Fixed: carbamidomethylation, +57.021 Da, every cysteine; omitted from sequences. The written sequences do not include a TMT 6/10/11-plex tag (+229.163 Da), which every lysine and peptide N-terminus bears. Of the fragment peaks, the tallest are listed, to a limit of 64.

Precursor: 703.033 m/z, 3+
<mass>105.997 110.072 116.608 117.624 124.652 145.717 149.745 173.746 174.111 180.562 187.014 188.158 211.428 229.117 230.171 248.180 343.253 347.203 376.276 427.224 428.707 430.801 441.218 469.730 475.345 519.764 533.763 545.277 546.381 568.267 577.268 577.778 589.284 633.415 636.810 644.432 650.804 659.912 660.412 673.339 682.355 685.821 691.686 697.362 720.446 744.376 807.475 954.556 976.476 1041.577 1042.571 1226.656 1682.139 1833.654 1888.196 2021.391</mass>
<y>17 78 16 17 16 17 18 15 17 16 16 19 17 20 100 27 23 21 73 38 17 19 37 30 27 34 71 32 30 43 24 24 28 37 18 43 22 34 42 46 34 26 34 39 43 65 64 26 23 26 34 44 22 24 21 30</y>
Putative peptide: EADQAHGQSFSSSAVK, very high, 99%
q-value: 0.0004
Species: Mus musculus
Neutral mass: 2106.077 Da
Peak identities: y1 (376.276), y2 (475.345), y3 (546.381), y4 (633.415), y5 (720.446), y6 (807.475), y7 (954.556), y8 (1041.577), y10 (1226.656), y11(2+) (682.355), b3 (545.277), b4 (673.339), b5 (744.376), b6(2+) (441.218), b7(2+) (469.730), b8(2+) (533.763), b9(2+) (577.268), b10(2+) (650.804), b9-H2O(2+) (568.267), b11-NH3(2+) (685.821), parent-NH3(3+) (697.362), imm. H (110.072), tag ion (230.171), y8 iso1 (1042.571)

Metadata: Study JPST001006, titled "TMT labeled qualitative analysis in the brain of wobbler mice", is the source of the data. Sample species: Mus musculus. Sample details: material: brain; tmt mix: wobbler and wild type; fraction: 5. Protease for the digest: trypsin. Mass spectrometer: Q Exactive.